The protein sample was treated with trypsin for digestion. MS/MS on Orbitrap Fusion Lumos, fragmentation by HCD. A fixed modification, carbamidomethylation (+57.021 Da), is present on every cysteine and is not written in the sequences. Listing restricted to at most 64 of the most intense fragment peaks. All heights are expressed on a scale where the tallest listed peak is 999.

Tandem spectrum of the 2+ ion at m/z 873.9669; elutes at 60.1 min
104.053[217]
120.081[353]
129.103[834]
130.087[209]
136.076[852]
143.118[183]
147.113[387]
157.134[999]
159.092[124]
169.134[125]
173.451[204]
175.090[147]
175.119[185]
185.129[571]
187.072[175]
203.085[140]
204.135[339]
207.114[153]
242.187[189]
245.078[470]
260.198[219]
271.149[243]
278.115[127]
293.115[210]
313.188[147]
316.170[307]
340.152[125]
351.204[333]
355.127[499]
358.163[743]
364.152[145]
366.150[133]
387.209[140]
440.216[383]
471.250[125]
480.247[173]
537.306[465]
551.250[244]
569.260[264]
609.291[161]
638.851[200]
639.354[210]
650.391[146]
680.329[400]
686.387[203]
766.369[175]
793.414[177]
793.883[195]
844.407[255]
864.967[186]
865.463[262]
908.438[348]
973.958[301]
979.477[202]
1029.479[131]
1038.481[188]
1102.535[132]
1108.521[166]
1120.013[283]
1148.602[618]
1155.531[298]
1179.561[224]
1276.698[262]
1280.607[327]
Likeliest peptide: EDLLKGNALIAEEFGK, probability 99%
PTMs: none | Elemental formula: C78H127N19O26 | Theoretical neutral mass: 1745.9200 Da | Explained intensity: 38% | Bond coverage: 11 of 15 | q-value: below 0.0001 | Neutral mass: 1745.919 Da
Matched peaks:
104.053[217] "none"
120.081[353] "F immonium"
129.103[834] "y1-H2O"
130.087[209] "y1-NH3"
136.076[852] "none"
143.118[183] "none"
147.113[387] "y1"
157.134[999] "none"
159.092[124] "none"
169.134[125] "none"
173.451[204] "none"
175.090[147] "none"
175.119[185] "none"
185.129[571] "none"
187.072[175] "none"
203.085[140] "none"
204.135[339] "y2"
207.114[153] "none"
242.187[189] "none"
245.078[470] "b2"
260.198[219] "none"
271.149[243] "none"
278.115[127] "none"
293.115[210] "none"
313.188[147] "none"
316.170[307] "none"
340.152[125] "b3-H2O"
351.204[333] "y3"
355.127[499] "none"
358.163[743] "b3"
364.152[145] "none"
366.150[133] "none"
387.209[140] "none"
440.216[383] "none"
471.250[125] "b4"
480.247[173] "y4"
537.306[465] "none"
551.250[244] "none"
569.260[264] "none"
609.291[161] "y5"
638.851[200] "y12^2"
639.354[210] "y12^2 isotope"
650.391[146] "none"
680.329[400] "y6"
686.387[203] "y13-H2O^2"
766.369[175] "none"
793.414[177] "y7"
793.883[195] "none"
844.407[255] "none"
864.967[186] "p-H2O^2"
865.463[262] "p-NH3^2"
908.438[348] "none"
973.958[301] "none"
979.477[202] "none"
1029.479[131] "none"
1038.481[188] "none"
1102.535[132] "none"
1108.521[166] "none"
1120.013[283] "none"
1148.602[618] "y11"
1155.531[298] "none"
1179.561[224] "none"
1276.698[262] "y12"
1280.607[327] "none"